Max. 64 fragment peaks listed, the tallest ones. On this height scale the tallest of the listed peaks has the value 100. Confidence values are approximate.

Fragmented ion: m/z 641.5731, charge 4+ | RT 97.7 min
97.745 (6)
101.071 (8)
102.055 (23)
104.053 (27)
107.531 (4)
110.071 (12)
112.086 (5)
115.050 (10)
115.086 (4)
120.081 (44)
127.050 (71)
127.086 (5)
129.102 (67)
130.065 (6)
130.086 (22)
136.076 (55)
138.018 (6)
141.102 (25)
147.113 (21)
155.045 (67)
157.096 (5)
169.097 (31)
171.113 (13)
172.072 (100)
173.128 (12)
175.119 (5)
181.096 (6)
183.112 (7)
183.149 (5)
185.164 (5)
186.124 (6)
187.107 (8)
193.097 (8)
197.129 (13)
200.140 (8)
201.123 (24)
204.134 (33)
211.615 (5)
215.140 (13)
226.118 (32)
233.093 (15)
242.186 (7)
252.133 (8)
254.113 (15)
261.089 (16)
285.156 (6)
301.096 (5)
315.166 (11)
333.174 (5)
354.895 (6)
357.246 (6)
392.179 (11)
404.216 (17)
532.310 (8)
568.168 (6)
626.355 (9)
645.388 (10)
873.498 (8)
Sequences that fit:
1. GNVDDIRESPAMEIYDILKAEGK (confidence 45%)
2. GNVDDIRESPAMEIYDLLKAEGK (confidence 45%)
I/L variants: identical fragment masses.
Measured neutral mass: 2562.263 Da
Identified fragments for the first candidate: b2 (172.07), y1-18 (129.10), b2-17 (155.05), imm Y (136.08), y2 (204.13), PA internal (169.10), imm M (104.05), PA-28 internal (141.10), imm E (102.06), y1-17 (130.09), y1 (147.11), y4 (404.22), ME internal (261.09), ME-28 internal (233.09), b3-17 (254.11), y3-18 (315.17), IYD internal (392.18), y6 (645.39), y8 (873.50), y5 (532.31), KA internal (200.14), y2-17 (187.11), LK internal (242.19), y2-18 (186.12), y3 (333.17), imm R-17 (112.09)

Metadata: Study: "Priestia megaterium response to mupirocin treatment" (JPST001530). Sample source (organism): Priestia megaterium NBRC 15308 = ATCC 14581. Sample conditions: strain: NBRC 15308 (ATCC 14581). Proteolytic enzyme: trypsin. The instrument used was Q Exactive.